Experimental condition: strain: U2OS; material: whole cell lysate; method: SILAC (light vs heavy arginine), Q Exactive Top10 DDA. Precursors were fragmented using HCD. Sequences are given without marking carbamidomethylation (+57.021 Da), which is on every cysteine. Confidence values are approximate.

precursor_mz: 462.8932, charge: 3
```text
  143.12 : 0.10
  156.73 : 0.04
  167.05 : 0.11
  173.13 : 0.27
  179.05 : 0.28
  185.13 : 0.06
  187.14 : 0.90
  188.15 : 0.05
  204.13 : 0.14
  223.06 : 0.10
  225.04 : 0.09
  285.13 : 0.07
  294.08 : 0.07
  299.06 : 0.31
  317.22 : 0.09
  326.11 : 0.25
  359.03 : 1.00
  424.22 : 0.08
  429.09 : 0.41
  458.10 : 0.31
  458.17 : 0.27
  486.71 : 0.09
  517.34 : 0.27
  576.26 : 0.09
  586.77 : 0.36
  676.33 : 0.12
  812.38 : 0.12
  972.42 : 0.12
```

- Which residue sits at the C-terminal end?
  That is cysteine (C).

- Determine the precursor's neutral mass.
  Multiplying (m/z − 1.00728) by 3 gives a neutral mass of 1385.658 Da.

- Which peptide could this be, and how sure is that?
  TLSLCHVIHFC
Assignment confidence: 0.99
Next best: n/a

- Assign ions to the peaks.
  y_1 (179.05) | y_2 (326.11) | y_4 (576.26) | y_6 (812.38) | y_7 (972.42) | y_7 2+ (486.71) | y_9 2+ (586.77) | a_2 (187.14)

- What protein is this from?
  Small ribosomal subunit protein mS29 (DAP3, P51398), residues 135 to 145.